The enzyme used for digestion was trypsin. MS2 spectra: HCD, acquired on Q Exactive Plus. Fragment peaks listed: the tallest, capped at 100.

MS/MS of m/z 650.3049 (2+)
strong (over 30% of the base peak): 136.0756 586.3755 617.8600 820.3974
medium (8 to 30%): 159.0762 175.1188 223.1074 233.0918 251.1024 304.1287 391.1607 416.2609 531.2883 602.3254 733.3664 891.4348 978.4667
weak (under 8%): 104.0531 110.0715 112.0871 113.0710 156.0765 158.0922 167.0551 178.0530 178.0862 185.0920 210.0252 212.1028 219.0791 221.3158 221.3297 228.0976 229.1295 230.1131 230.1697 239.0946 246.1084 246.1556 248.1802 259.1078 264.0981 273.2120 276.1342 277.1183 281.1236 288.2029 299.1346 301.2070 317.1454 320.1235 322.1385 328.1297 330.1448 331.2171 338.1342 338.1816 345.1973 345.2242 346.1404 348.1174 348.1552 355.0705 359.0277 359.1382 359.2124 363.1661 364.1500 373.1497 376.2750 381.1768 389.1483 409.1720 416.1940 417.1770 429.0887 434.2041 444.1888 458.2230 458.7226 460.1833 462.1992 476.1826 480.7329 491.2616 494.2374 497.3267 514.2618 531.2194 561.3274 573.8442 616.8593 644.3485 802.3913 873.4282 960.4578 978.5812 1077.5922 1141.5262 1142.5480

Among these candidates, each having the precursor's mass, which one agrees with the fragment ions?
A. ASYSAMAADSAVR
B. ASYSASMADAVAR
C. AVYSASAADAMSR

Option B.

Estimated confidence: 0.99
Annotated peaks: 104.0531 = immonium M | 112.0871 = immonium R-NH3 | 136.0756 = immonium Y | 158.0922 = y1-NH3 | 159.0762 = b2 | 175.1188 = y1 | 219.0791 = SM internal | 223.1074 = SY-CO internal | 228.0976 = SAS-H2O internal | 229.1295 = y2-NH3 | 233.0918 = SY-H2O internal | 246.1084 = SAS internal | 246.1556 = y2 | 251.1024 = SY internal | 304.1287 = b3-H2O | 320.1235 = SYS-H2O internal | 322.1385 = b3 | 338.1342 = SYS internal | 345.2242 = y3 | 381.1768 = a4 | 389.1483 = MADA internal | 391.1607 = b4-H2O | 409.1720 = b4 | 416.2609 = y4 | 462.1992 = b5-H2O | 480.7329 = y10-H2O²⁺ | 514.2618 = y5-NH3 | 531.2883 = y5 | 602.3254 = y6 | 733.3664 = y7 | 802.3913 = y8-H2O | 820.3974 = y8 | 873.4282 = y9-H2O | 891.4348 = y9 | 960.4578 = y10-H2O | 978.4667 = y10 | 1141.5262 = y11